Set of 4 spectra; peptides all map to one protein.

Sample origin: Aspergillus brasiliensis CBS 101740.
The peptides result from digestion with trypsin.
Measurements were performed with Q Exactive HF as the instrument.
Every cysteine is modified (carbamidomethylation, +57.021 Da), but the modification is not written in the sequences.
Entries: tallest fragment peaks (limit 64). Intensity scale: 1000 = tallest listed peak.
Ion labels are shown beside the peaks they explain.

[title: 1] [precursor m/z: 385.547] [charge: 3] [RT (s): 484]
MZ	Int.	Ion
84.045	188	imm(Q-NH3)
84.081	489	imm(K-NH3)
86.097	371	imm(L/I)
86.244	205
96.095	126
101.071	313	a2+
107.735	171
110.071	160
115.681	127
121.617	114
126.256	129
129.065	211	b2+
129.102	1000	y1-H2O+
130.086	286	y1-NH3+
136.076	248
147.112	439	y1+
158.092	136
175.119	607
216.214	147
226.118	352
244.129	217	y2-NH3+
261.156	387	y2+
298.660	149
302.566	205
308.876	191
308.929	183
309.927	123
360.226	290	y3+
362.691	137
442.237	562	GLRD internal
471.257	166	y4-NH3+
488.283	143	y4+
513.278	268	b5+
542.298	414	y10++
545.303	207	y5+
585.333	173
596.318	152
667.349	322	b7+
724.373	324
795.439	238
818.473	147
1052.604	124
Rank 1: AGLRDPGQVNK (prob. 99%)

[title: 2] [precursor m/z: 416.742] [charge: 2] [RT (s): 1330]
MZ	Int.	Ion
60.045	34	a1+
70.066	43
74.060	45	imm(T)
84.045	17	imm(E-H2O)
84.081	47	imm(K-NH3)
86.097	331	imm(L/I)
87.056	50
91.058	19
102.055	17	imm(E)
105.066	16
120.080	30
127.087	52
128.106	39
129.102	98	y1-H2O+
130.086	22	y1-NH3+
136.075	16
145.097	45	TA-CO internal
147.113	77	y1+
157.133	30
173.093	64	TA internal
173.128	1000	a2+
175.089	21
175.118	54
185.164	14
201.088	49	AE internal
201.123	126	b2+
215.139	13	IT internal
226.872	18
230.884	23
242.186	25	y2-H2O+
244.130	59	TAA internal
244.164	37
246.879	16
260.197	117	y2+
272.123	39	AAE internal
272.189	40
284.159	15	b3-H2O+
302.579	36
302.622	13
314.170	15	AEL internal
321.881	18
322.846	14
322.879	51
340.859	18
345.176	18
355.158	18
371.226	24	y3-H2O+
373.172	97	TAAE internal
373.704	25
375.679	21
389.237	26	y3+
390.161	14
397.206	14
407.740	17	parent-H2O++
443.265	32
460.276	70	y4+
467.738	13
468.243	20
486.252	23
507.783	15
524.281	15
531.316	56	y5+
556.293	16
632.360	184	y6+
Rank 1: SITAAELK (prob. 99%)

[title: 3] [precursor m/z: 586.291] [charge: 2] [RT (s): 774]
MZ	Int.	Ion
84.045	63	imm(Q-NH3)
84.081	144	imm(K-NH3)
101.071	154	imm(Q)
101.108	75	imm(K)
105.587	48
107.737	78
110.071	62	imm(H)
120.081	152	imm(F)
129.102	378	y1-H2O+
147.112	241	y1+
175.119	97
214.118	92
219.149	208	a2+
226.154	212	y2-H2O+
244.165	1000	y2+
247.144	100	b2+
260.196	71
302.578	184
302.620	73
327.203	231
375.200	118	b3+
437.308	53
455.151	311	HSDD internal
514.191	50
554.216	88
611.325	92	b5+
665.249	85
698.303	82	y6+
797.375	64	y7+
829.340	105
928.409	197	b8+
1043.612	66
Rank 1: VFQVHSDDPK (prob. 99%)

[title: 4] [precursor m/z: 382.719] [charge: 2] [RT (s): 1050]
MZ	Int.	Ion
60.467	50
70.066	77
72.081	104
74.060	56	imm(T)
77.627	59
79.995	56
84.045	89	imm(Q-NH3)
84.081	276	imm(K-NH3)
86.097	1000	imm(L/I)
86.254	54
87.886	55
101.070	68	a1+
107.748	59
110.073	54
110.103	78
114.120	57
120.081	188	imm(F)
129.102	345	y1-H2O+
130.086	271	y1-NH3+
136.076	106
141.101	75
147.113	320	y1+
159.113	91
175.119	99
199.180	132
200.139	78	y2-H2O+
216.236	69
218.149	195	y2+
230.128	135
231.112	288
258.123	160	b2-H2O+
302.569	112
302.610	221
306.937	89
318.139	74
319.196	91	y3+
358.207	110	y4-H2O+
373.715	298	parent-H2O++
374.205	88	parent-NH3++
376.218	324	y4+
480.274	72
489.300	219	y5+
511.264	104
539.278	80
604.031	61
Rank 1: QFLGTAK (prob. 98%)

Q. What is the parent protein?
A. Heme haloperoxidase family profile domain-containing protein (ASPBRDRAFT_192007, A0A1L9UVW2).

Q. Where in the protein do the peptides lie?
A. SITAAELK (38-45), VFQVHSDDPK (65-74), AGLRDPGQVNK (83-93), QFLGTAK (136-142).

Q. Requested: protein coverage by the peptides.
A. They cover 15% of the protein, 36 of its 244 residues.